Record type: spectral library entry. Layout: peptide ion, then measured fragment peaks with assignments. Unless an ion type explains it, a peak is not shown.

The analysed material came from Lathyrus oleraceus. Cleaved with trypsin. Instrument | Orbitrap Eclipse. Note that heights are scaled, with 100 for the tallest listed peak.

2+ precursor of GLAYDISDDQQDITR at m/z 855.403
136.076 Th / 10 <Y immonium>
143.118 Th / 20 <a2+>
171.113 Th / 11 <b2+>
175.119 Th / 4 <y1+>
201.123 Th / 3 <internal IS>
207.113 Th / 8 <internal AY-CO>
229.118 Th / 1 <internal DI>
235.108 Th / 3 <internal AY>
242.150 Th / 20 <b3+>
251.104 Th / 1 <internal YD-CO>
276.167 Th / 7 <y2+>
279.098 Th / 5 <internal YD>
350.135 Th / 16 <internal AYD>
357.178 Th / 4 <internal QDI>
377.219 Th / 4 <a4+>
389.251 Th / 8 <y3+>
392.183 Th / 2 <internal YDI>
405.213 Th / 2 <b4+>
463.220 Th / 2 <internal LAYD>
492.247 Th / 3 <a5+>
502.230 Th / 4 <b5-H2O+>
504.278 Th / 7 <y4+>
520.241 Th / 8 <b5+>
595.787 Th / 2 <y10++>
605.329 Th / 3 <a6+>
615.314 Th / 2 <b6-H2O+>
632.337 Th / 6 <y5+>
633.325 Th / 5 <b6+>
734.831 Th / 2 <y12++>
743.371 Th / 3 <y6-NH3+>
760.396 Th / 16 <y6+>
846.399 Th / 2 <precursor-H2O++>
875.422 Th / 20 <y7+>
973.415 Th / 1 <y8-NH3+>
990.448 Th / 25 <y8+>
1059.473 Th / 4 <y9-H2O+>
1060.461 Th / 3 <b10-H2O+>
1077.480 Th / 100 <y9+>
1172.554 Th / 2 <y10-H2O+>
1190.564 Th / 35 <y10+>
1287.577 Th / 3 <y11-H2O+>
1288.564 Th / 2 <y11-NH3+>
1305.591 Th / 46 <y11+>
1468.652 Th / 11 <y12+>
1539.686 Th / 3 <y13+>
Estimated probability: 99%

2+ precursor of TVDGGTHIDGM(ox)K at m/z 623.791
129.102 Th / 8 <y1-H2O+>
130.086 Th / 2 <y1-NH3+>
147.113 Th / 4 <y1+>
173.128 Th / 100 <a2+>
201.123 Th / 17 <b2+>
287.171 Th / 5 <y3-CH4SO+>
294.147 Th / 2 <y2+>
316.150 Th / 5 <b3+>
331.126 Th / 2 <internal DGGT>
351.170 Th / 10 <y3+>
358.675 Th / 2 <y6++>
366.177 Th / 2 <internal HID>
402.198 Th / 4 <y4-CH4SO+>
434.220 Th / 5 <y9-CH4SO++>
437.707 Th / 2 <y8++>
466.213 Th / 15 <y9++>
491.733 Th / 16 <y10-CH4SO++>
514.727 Th / 5 <y10-H2O++>
515.281 Th / 2 <y5-CH4SO+>
523.732 Th / 26 <y10++>
541.267 Th / 3 <y11-CH4SO++>
564.258 Th / 3 <y11-H2O++>
573.265 Th / 7 <y11++>
579.280 Th / 6 <y5+>
591.791 Th / 16 <precursor-CH4SO++>
614.784 Th / 7 <precursor-H2O++>
650.290 Th / 2 <b7-H2O+>
652.341 Th / 6 <y6-CH4SO+>
668.300 Th / 4 <b7+>
716.338 Th / 9 <y6+>
753.383 Th / 2 <a8+>
781.380 Th / 2 <b8+>
810.410 Th / 3 <y8-CH4SO+>
817.388 Th / 2 <y7+>
867.430 Th / 11 <y9-CH4SO+>
874.407 Th / 5 <y8+>
896.407 Th / 7 <b9+>
913.417 Th / 2 <y9-H2O+>
931.428 Th / 13 <y9+>
953.432 Th / 2 <b10+>
982.455 Th / 42 <y10-CH4SO+>
1028.443 Th / 7 <y10-H2O+>
1046.452 Th / 41 <y10+>
Estimated probability: 99%

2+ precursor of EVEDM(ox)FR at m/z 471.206
84.044 Th / 40 <E-H2O immonium>
102.055 Th / 35 <a1+>
120.081 Th / 27 <F immonium>
158.092 Th / 8 <y1-NH3+>
175.119 Th / 49 <y1+>
201.123 Th / 90 <a2+>
211.108 Th / 19 <b2-H2O+>
229.119 Th / 9 <b2+>
322.188 Th / 34 <y2+>
405.225 Th / 30 <y3-CH4SO+>
455.179 Th / 7 <b4-H2O+>
469.224 Th / 27 <y3+>
520.252 Th / 51 <y4-CH4SO+>
584.250 Th / 56 <y4+>
649.294 Th / 100 <y5-CH4SO+>
695.282 Th / 30 <y5-H2O+>
713.292 Th / 81 <y5+>
Estimated probability: 99%

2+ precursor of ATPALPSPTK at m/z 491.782
84.081 Th / 13 <K-NH3 immonium>
86.096 Th / 20 <L/I immonium>
129.102 Th / 17 <y1-H2O+>
130.086 Th / 9 <y1-NH3+>
141.102 Th / 26 <internal PA-CO>
145.097 Th / 21 <a2+>
147.113 Th / 14 <y1+>
155.081 Th / 2 <b2-H2O+>
169.097 Th / 46 <internal PA>
171.113 Th / 2 <internal TP-CO>
173.092 Th / 15 <b2+>
185.092 Th / 2 <internal PS>
199.107 Th / 2 <internal TP>
248.161 Th / 3 <y2+>
252.135 Th / 3 <b3-H2O+>
282.181 Th / 23 <internal PAL>
321.694 Th / 2 <y6++>
327.203 Th / 3 <y3-H2O+>
341.183 Th / 2 <b4+>
345.214 Th / 25 <y3+>
383.193 Th / 3 <internal PSPT>
396.734 Th / 3 <y8-H2O++>
405.740 Th / 100 <y8++>
414.236 Th / 2 <y4-H2O+>
432.246 Th / 6 <y4+>
466.267 Th / 4 <internal PALPS>
482.774 Th / 3 <precursor-H2O++>
511.288 Th / 11 <y5-H2O+>
529.298 Th / 87 <y5+>
624.370 Th / 3 <y6-H2O+>
642.383 Th / 37 <y6+>
713.419 Th / 33 <y7+>
810.471 Th / 42 <y8+>
Estimated probability: 99%

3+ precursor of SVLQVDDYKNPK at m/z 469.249
129.102 Th / 13 <y1-H2O+>
130.086 Th / 4 <y1-NH3+>
136.075 Th / 9 <Y immonium>
147.113 Th / 6 <y1+>
159.113 Th / 100 <a2+>
187.108 Th / 13 <b2+>
226.155 Th / 5 <y2-H2O+>
242.150 Th / 26 <internal LQ>
244.166 Th / 18 <y2+>
292.166 Th / 3 <internal YK>
325.188 Th / 9 <y5++>
330.131 Th / 3 <internal VDD>
358.208 Th / 12 <y3+>
382.702 Th / 3 <y6++>
440.214 Th / 6 <y7++>
486.303 Th / 6 <y4+>
489.749 Th / 13 <y8++>
544.773 Th / 21 <y9-H2O++>
545.265 Th / 30 <y9-NH3++>
553.778 Th / 9 <y9++>
610.320 Th / 19 <y10++>
649.366 Th / 13 <y5+>
764.391 Th / 10 <y6+>
879.418 Th / 31 <y7+>
978.485 Th / 44 <y8+>
1089.516 Th / 3 <y9-NH3+>
Estimated probability: 99%

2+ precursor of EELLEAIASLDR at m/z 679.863
175.119 Th / 20 <y1+>
199.181 Th / 10 <internal LL-CO>
215.140 Th / 6 <internal EL-CO>
227.174 Th / 8 <internal LL>
231.098 Th / 17 <a2+>
241.082 Th / 13 <b2-H2O+>
243.134 Th / 11 <internal EL>
259.093 Th / 45 <b2+>
314.171 Th / 8 <internal LEA>
354.167 Th / 20 <b3-H2O+>
356.221 Th / 5 <internal ELL>
372.177 Th / 29 <b3+>
467.250 Th / 9 <b4-H2O+>
490.263 Th / 20 <y4+>
561.300 Th / 52 <y5+>
596.294 Th / 8 <b5-H2O+>
657.354 Th / 5 <y6-NH3+>
674.385 Th / 45 <y6+>
745.421 Th / 76 <y7+>
856.454 Th / 12 <y8-H2O+>
874.464 Th / 100 <y8+>
987.549 Th / 54 <y9+>
1100.628 Th / 14 <y10+>
Estimated probability: 99%